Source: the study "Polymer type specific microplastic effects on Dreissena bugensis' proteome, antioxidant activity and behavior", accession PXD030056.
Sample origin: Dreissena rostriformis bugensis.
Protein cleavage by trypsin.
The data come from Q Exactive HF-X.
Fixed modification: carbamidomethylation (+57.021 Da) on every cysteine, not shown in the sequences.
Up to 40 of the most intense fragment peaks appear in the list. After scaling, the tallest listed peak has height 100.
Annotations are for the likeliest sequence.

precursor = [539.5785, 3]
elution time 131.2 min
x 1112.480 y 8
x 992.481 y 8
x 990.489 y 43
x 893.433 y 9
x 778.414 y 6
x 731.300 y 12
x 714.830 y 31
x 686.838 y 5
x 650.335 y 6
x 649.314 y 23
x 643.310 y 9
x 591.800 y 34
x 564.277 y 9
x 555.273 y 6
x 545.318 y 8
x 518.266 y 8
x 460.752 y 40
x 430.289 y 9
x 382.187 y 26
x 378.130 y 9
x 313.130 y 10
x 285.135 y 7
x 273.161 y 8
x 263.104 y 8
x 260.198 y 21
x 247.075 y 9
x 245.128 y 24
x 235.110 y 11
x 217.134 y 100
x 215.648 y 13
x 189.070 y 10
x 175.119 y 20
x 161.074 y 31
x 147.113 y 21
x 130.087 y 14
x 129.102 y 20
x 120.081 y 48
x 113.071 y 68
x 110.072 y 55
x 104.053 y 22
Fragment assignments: 104.053 M immonium, 120.081 F immonium, 161.074 a2, 175.119 y1, 189.070 b2, 215.648 y3++, 273.161 y4++, 378.130 internal DFD, 430.289 y3, 460.752 y7++, 518.266 y8++, 545.318 y4, 591.800 y9++, 649.314 y10++, 714.830 y11++
Top hit: GMMDFDFLDDVRR (confidence 99%)
PTMs: none
Monoisotopic mass: 1615.7123 Da
Precursor error: +0.8 ppm
Matched intensity: 38%
Backbone bonds with an ion: 8 of 12
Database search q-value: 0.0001
Protein match: Signal peptidase complex catalytic subunit SEC11 (DPMN_089316, A0A9D4QXB6)
Protein positions: 2-14
Order taken from the database: G1-M2, F7-D9, V11-R12